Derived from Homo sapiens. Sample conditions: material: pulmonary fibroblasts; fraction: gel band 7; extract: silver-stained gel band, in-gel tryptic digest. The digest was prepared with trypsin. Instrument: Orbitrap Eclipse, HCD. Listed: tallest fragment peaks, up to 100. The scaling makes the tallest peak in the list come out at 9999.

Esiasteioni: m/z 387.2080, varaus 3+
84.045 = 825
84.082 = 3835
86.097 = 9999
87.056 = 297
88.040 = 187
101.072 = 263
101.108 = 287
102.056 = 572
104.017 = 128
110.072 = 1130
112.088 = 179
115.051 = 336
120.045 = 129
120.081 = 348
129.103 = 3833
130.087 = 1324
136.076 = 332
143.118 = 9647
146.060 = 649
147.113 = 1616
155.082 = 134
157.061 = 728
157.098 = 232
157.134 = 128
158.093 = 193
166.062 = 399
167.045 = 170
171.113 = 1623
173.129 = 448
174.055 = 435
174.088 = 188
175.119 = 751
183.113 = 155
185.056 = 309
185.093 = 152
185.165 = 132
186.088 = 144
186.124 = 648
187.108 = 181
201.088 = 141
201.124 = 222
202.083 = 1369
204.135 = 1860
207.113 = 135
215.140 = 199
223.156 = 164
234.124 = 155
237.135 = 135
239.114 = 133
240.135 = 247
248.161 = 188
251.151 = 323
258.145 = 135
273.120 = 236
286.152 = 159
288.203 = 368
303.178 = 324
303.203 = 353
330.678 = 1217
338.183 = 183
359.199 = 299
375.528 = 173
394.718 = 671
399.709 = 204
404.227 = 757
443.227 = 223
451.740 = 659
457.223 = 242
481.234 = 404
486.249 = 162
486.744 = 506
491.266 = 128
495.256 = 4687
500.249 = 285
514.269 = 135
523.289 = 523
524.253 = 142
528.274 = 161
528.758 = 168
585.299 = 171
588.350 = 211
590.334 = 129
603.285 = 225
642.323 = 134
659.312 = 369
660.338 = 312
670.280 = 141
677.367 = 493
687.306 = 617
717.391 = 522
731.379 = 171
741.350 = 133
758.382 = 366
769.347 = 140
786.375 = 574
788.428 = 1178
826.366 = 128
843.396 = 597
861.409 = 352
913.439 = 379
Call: GLSNAEREVGK 0.99
Molecular formula: C47H82N16O18
Calculated mass: 1158.5993 Da
Precursor error: +2.5 ppm
Explained intensity: 72%
Backbone bonds with an ion: 8 of 10
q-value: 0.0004
Protein match: Suprabasin (SBSN, Q6UWP8)
Protein's organism: Homo sapiens
Neutral mass: 1158.602 Da
Residues whose order the peaks leave open: G1-L2, R7-E8
Peak assignments: 86.10 [imm(L/I)]; 143.12 [a2]; 495.26 [y9++]; 84.08 [imm(K-NH3)]; 129.10 [y1-H2O]; 204.14 [y2]; 171.11 [b2]; 147.11 [y1]; 202.08 [internal SN]; 130.09 [y1-NH3]; 788.43 [y7]; 84.05 [imm(E-H2O)]; 394.72 [y7++]; 451.74 [y8++]; 186.12 [y2-H2O]; 102.06 [imm(E)]; 717.39 [y6]; 486.74 [y9-NH3++]; 173.13 [internal LS-CO]; 303.20 [y3]; 359.20 [y6++]; 87.06 [imm(N)]; 101.11 [imm(K)]; 240.14 [b3-H2O]; 273.12 [internal SNA]; 157.10 [internal VG]; 443.23 [b5]; 201.12 [internal LS]; 588.35 [y5]; 158.09 [internal NA-CO]; 174.09 [internal SN-CO]; 187.11 [y2-NH3]; 112.09 [imm(R-NH3)]; 486.25 [y9-H2O++]; 286.15 [internal ER]; 183.11 [internal LS-H2O]; 186.09 [internal NA]; 201.09 [internal AE]; 258.15 [b3]